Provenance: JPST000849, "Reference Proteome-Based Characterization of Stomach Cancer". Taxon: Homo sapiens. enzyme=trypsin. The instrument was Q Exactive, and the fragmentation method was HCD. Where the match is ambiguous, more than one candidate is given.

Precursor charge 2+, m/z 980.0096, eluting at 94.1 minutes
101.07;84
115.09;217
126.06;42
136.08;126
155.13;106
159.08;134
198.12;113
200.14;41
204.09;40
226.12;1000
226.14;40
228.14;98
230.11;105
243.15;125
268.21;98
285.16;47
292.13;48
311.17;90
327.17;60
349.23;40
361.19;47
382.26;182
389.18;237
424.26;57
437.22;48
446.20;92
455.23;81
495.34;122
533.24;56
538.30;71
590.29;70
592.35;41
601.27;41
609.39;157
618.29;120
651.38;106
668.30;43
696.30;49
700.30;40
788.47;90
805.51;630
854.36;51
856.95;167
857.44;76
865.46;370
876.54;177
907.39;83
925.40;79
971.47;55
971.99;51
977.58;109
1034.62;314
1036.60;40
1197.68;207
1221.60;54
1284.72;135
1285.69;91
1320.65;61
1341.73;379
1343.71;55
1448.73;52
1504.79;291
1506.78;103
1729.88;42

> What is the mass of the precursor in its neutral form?
1958.005 Da, calculated as (m/z − 1.00728) × 2.

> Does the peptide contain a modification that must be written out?
Modified: yes (a heavy SILAC label on K19).

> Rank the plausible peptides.
TGAPQYGSYGTAPVNLNIK[Label:13C(6)15N(2)] [firm, 99%]

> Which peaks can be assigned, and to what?
155.13 = y1, 268.21 = y2, 382.26 = y3, 495.34 = y4, 609.39 = y5, 805.51 = y7, 876.54 = y8, 977.58 = y9, 1034.62 = y10, 1197.68 = y11, 1284.72 = y12, 1341.73 = y13, 1504.79 = y14, 865.46 = y16^2+, 159.08 = b2, 230.11 = b3, 327.17 = b4, 455.23 = b5, 618.29 = b6, 925.40 = b9, 592.35 = y5-NH3, 788.47 = y7-NH3, 856.95 = y16-NH3^2+, 437.22 = b5-H2O, 907.39 = b9-H2O, 590.29 = a6, 198.12 = internal PQ-CO, 200.14 = internal NL-CO, 226.12 = internal PQ, 228.14 = internal NL, 292.13 = internal QY, 311.17 = internal PVN, 389.18 = internal PQY, 424.26 = internal PVNL, 446.20 = internal PQYG, 533.24 = internal PQYGS, 538.30 = internal PVNLN, 651.38 = internal PVNLNI, 696.30 = internal PQYGSY, 101.07 = immonium Q, 136.08 = immonium Y

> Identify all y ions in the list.
y1, y2, y3, y4, y5, y7, y8, y9, y10, y11, y12, y13, y14 and y16.

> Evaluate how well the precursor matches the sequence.
The theoretical m/z is 980.0067, which gives an error of +2.9 ppm.

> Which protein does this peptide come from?
Pre-mRNA 3'-end-processing factor FIP1 (FIP1L1, Q6UN15), residues 105 to 123.